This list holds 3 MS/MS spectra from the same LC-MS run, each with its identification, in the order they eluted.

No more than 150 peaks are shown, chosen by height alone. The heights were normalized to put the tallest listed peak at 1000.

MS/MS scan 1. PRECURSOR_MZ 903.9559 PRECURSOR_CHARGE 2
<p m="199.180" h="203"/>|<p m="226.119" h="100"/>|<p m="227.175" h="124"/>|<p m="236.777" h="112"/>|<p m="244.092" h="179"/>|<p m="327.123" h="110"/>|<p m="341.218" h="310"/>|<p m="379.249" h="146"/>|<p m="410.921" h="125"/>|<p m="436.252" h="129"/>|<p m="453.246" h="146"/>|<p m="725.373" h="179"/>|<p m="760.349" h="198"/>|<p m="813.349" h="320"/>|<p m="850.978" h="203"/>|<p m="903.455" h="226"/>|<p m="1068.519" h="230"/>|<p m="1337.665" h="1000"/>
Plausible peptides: {"IINEPTAAALSYGMNNK": "90%"}
Elemental formula: C78H127N21O26S
Theoretical neutral mass: 1805.8982 Da
Precursor error: -0.5 ppm
Matched intensity: 59%
Bond coverage: 5 of 16
Residues the ladder does not order: P5-A7, A8-L10, S11-K17
Assignments: y7 = 813.349 | y10 = 1068.519 | y13 = 1337.665 | b2 = 227.175 | b3 = 341.218 | a2 = 199.180 | int NE = 244.092

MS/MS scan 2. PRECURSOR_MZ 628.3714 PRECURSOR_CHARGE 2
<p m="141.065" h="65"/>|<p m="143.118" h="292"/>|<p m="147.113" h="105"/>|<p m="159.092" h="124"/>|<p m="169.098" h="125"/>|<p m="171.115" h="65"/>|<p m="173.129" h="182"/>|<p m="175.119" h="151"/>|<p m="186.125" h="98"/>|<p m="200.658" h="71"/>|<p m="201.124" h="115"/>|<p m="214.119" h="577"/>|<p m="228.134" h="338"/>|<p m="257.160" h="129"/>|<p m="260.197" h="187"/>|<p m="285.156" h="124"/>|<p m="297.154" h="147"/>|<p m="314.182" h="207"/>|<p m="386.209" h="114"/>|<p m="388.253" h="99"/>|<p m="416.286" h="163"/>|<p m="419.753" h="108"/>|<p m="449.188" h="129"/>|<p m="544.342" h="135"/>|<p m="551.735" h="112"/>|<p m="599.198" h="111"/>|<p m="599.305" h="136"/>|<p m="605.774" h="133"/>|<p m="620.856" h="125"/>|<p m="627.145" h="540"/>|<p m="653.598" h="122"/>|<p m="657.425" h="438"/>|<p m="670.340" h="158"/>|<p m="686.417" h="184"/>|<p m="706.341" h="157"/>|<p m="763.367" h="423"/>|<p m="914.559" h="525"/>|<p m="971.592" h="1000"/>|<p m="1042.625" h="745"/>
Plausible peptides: {"GGVAGGSILQGVLK": "99%"}
Elemental formula: C55H98N16O17
Theoretical neutral mass: 1254.7296 Da
Precursor error: -1.1 ppm
Matched intensity: 57%
Bond coverage: 8 of 13
Residues the ladder does not order: G1-V3, G6-I8, G11-V12
Assignments: y1 = 147.113 | y2 = 260.197 | y4 = 416.286 | y5 = 544.342 | y6 = 657.425 | y9 = 914.559 | y10 = 971.592 | y11 = 1042.625 | b3 = 214.119 | b4 = 285.156 | b8 = 599.305 | a3 = 186.125 | a4 = 257.160 | int SI-CO = 173.129 | int SI = 201.124 | int GVA = 228.134

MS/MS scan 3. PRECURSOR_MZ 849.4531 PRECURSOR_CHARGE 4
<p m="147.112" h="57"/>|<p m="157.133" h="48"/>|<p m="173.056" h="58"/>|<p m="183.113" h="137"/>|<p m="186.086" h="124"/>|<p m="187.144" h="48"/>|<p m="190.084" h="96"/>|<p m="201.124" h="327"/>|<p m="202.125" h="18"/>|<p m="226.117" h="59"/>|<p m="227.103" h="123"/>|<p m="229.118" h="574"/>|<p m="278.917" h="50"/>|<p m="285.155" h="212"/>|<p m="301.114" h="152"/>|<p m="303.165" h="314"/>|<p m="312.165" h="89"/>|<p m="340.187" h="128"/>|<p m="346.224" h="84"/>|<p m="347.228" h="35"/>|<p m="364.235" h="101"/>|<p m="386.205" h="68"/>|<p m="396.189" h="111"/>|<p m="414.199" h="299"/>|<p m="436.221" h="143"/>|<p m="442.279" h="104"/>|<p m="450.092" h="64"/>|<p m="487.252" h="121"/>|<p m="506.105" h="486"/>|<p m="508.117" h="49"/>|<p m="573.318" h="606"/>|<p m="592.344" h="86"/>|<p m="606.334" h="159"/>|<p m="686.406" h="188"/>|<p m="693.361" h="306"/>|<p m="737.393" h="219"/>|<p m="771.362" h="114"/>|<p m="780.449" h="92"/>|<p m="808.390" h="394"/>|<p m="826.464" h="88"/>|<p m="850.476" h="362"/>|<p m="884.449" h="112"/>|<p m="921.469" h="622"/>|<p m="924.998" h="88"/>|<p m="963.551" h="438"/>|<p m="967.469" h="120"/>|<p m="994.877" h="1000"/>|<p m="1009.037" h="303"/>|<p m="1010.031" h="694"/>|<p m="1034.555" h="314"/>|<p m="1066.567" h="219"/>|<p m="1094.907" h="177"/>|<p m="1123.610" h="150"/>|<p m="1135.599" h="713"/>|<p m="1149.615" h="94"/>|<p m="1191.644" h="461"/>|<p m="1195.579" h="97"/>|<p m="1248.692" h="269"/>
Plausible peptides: {"LDGQPELFIHIIPDKTNNTLTIIDSGIGMTK": "90%"}
Elemental formula: C151H248N38O48S
Theoretical neutral mass: 3393.7854 Da
Precursor error: -0.6 ppm
Matched intensity: 52%
Bond coverage: 14 of 30
Residues the ladder does not order: L1-D2, G3-Q4, P5-I9, H10-I11, P13-T19, G26-I27, G28-T30
Assignments: y1 = 147.112 | y4 = 436.221 | y6 = 606.334 | y7 = 693.361 | y8 = 808.390 | y9 = 921.469 | y10 = 1034.555 | y11 = 1135.599 | y12 = 1248.692 | y19++ = 1010.031 | y20++ = 1066.567 | y22++ = 1191.644 | b2 = 229.118 | b4 = 414.199 | b4-H2O = 396.189 | a2 = 201.124 | a4 = 386.205 | int DG = 173.056 | int GQ = 186.086 | int QP = 226.117 | int PE = 227.103 | int DGQ = 301.114 | int PEL = 340.187 | int IHI = 364.235 | int PELF = 487.252 | a2 13C = 202.125

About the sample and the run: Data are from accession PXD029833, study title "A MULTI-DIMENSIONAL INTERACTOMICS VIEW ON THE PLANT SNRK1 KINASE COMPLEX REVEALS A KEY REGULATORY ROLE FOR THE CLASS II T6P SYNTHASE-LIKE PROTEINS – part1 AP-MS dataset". Material from Arabidopsis thaliana was analysed. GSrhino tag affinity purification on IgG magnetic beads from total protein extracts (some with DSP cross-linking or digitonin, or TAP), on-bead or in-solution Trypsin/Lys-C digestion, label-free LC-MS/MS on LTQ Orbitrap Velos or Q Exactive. Digestion: trypsin.